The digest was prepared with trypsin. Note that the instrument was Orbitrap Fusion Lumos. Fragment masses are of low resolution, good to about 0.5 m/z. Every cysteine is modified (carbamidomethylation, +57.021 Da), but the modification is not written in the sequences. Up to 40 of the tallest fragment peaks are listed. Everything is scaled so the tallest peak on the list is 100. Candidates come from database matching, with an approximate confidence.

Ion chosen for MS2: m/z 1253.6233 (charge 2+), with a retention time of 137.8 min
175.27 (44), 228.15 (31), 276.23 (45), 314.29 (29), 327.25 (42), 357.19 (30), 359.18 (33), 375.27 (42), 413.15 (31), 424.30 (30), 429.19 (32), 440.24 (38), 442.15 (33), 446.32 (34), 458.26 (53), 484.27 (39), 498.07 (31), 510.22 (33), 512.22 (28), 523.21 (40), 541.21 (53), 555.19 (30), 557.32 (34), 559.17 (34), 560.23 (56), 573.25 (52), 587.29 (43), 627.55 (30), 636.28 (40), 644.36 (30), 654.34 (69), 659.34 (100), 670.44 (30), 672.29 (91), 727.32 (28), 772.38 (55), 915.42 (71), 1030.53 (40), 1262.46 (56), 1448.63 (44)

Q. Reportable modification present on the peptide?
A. Yes, namely methylation on E17.

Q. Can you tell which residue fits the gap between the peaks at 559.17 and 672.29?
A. The interval measures 113.12 and matches leucine or isoleucine (L/I), residue mass 113.08.

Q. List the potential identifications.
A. VDVGSTLVESAGETMDE[Methyl]IVNAVTR (90%)

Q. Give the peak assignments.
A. y6 = 659.34, b7 = 672.29, y8 = 915.42, b7-H2O = 654.34, y11 = 1262.46, y5 = 560.23, y7 = 772.38, b5 = 458.26, b6-H2O = 541.21, y2 = 276.23, y1 = 175.27, y13 = 1448.63, y3 = 375.27, y9 = 1030.53, b5-H2O = 440.24, y4 = 446.32, b6 = 559.17, y3-H2O = 357.19, b3 = 314.29

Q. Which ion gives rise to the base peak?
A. The signal at m/z 659.34 is annotated y6: the last 6 residues (VNAVTR), charge 1+.

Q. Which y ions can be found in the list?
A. y1, y2, y3, y4, y5, y6, y7, y8, y9, y11 and y13.